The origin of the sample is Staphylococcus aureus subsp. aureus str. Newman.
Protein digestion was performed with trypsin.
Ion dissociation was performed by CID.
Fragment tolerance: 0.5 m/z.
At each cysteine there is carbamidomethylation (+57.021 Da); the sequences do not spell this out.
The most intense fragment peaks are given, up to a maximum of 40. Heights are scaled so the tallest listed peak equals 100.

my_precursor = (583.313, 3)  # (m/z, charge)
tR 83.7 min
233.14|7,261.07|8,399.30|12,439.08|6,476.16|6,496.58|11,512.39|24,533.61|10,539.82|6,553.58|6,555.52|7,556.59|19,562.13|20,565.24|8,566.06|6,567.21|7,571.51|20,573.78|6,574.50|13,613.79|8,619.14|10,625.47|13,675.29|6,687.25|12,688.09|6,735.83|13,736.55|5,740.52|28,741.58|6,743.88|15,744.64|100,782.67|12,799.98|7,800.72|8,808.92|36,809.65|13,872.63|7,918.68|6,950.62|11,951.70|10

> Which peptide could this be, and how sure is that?
MENFDK(+8)VK(+8)DIIVDR(+10) [almost certain]

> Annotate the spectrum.
- 399.30: y3 +VDR(+10)
- 512.39: y4 +I
- 625.47: y5 +I
- 740.52: y6 +D
- 439.08: y7++ +K(+8)
- 556.59: y9++ +K(+8)V
- 613.79: y10++ +D
- 744.64: y12++ +NF
- 808.92: y13++ +E
- 261.07: b2 +ME
- 872.63: b7
- 619.14: b10++ +K(+8)DI
- 782.67: b13++ +IVD
- 799.98: y13-H2O++
- 233.14: a2
- 741.58: y6 isotope

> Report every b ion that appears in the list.
b2, b7, b10 and b13.